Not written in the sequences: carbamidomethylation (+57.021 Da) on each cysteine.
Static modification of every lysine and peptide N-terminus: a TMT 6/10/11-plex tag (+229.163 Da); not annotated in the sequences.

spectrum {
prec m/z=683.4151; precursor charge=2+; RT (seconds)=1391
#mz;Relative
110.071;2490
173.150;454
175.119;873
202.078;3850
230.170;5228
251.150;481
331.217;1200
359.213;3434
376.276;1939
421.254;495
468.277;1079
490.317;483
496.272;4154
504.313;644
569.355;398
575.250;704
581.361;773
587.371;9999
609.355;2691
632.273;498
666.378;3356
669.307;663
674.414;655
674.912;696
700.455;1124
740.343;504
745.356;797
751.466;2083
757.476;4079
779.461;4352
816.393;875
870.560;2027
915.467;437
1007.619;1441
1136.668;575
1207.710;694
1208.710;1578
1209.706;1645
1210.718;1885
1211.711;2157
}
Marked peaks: 110.07 -> Imm-H, 230.17 -> intact tag, 251.15 -> internal HL, 331.22 -> a(1), 359.21 -> b(1), 376.28 -> y(1), 421.25 -> internal HLGL, 468.28 -> a(2), 490.32 -> y(2), 496.27 -> b(2), 504.31 -> y(7)++, 581.36 -> a(3), 587.37 -> y(3), 609.36 -> b(3), 666.38 -> b(4), 674.41 -> prec-H2O++, 674.91 -> prec-H2O++ iso1, 700.46 -> y(4), 751.47 -> a(5), 757.48 -> y(5), 779.46 -> b(5), 870.56 -> y(6), 1007.62 -> y(7)
Plausible peptides:
1) EHLGLPNK (99%)
Modified residues: only the fixed ones; Formula: C56[13C]8H106N14[15N]2O16; Mass error: -1.9 ppm; Matched intensity: 75%; Bonds covered: 7 of 7; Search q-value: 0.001; Order not shown by the fragments: none

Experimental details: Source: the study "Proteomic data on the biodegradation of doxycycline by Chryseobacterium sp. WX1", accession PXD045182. The sample was taken from Chryseobacterium sp. P567. Conditions of this sample: strain: WX1; material: cells; time: 24 h; medium: doxycycline degradation medium. The protease here was trypsin. Acquisition: HCD on Orbitrap Exploris 480.